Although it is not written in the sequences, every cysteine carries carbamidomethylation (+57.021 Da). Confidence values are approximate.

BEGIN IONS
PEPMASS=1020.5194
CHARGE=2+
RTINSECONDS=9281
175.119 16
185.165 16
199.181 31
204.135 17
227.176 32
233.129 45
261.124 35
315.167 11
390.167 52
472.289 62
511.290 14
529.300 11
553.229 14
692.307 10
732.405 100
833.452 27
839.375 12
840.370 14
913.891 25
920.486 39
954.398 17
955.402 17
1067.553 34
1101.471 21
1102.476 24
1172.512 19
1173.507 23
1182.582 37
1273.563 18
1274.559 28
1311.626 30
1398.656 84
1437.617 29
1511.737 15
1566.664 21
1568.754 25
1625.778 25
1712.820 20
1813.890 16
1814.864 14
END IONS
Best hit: LLTSGGLSEDFSTPYPSLR (almost certain, 99%)
Modifications: none
Molecular formula: C91H142N22O31
Calculated mass: 2039.0211 Da
Mass error: +1.5 ppm
Matched intensity: 63%
Cleavages seen: 13 of 18
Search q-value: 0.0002
Observed mass: 2039.024 Da
Residues the ladder does not order: P14-Y15, P16-L18
Fragment ions: y1 = 175.119, y4 = 472.289, y6 = 732.405, y7 = 833.452, y8 = 920.486, y9 = 1067.553, y10 = 1182.582, y11 = 1311.626, y12 = 1398.656, y13 = 1511.737, y15 = 1625.778, y16 = 1712.820, b2 = 227.176, b6 = 529.300, b15 = 1568.754, b6-H2O = 511.290, a2 = 199.181, PY-CO internal = 233.129, PY internal = 261.124, SGGL internal = 315.167

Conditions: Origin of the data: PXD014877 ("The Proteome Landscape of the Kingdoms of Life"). Automated in-StageTip (PreOmics iST) lysis, reduction and alkylation at 95 °C, trypsin/LysC digestion; eukaryotic peptides fractionated into 8 high-pH reversed-phase fractions; nanoLC on uPAC micropillar columns, label-free DDA on Q Exactive HF-X. Experimental condition: organism: Gallus gallus; fraction: high-pH fraction 7. Proteins were proteolysed with trypsin. Fragmentation | HCD.